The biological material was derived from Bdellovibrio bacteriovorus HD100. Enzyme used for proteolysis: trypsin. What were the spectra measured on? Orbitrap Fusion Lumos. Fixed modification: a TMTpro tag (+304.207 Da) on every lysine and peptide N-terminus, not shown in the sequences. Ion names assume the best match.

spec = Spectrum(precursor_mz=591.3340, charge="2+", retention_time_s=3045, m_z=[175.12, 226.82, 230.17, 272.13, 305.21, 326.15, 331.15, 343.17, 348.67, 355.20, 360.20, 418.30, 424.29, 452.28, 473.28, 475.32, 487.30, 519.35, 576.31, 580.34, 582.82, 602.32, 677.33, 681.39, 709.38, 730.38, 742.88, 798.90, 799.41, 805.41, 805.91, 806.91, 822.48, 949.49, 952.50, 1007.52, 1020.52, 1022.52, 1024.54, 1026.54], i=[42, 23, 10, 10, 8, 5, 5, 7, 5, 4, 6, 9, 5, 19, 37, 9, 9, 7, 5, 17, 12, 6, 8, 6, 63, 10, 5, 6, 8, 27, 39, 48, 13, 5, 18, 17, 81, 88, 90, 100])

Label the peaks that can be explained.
{"175.12": "y1", "360.20": "y3", "473.28": "y4", "602.32": "y5", "730.38": "y6", "452.28": "b1", "580.34": "b2", "709.38": "b3", "272.13": "y2-NH3", "343.17": "y3-NH3", "424.29": "a1", "681.39": "a3", "582.82": "prec-NH3(2+)", "305.21": "whole tag"}

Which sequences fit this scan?
FQEIANR [99%]

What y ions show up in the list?
y1, y3, y4, y5 and y6.